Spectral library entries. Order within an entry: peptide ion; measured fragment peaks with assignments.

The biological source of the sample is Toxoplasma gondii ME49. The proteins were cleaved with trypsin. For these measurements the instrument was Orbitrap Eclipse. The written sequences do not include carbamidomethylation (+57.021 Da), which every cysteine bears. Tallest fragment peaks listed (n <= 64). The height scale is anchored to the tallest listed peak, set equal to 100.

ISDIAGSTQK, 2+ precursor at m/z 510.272
<peaks>
84.044, 8 [Imm-Q-NH3]
84.080, 9 [Imm-K-NH3]
86.096, 100 [Imm-L/I]
102.055, 6
110.071, 16
115.086, 7
129.102, 40 [y1-H2O]
131.081, 12
133.042, 8
147.112, 7 [y1]
157.060, 8
157.096, 13
158.092, 7
159.077, 8
169.133, 9
173.128, 18 [a2]
175.072, 6
175.119, 26
198.087, 12 [int. AGS-H2O]
201.123, 29 [b2]
203.066, 6
216.096, 6 [int. AGS]
217.137, 6
222.656, 28
226.119, 9
244.165, 6
262.151, 17
280.168, 12
298.140, 16 [b3-H2O]
315.159, 7
316.151, 18 [b3]
376.218, 8 [y3]
453.730, 13 [y9++]
471.291, 7
492.243, 11
501.255, 10
517.274, 16
520.272, 25 [y5]
528.764, 9
563.268, 7
572.272, 29
579.300, 6
591.309, 41 [y6]
598.809, 7
600.986, 6
604.309, 15
607.790, 8
629.301, 23
663.345, 7
700.335, 16
704.392, 21 [y7]
715.329, 7
717.395, 11
743.294, 6
774.415, 6
775.413, 18
777.361, 6
804.386, 28
819.421, 32 [y8]
829.380, 28
882.374, 8
906.450, 58 [y9]
942.473, 8
999.482, 10
</peaks>
How sure: 0.99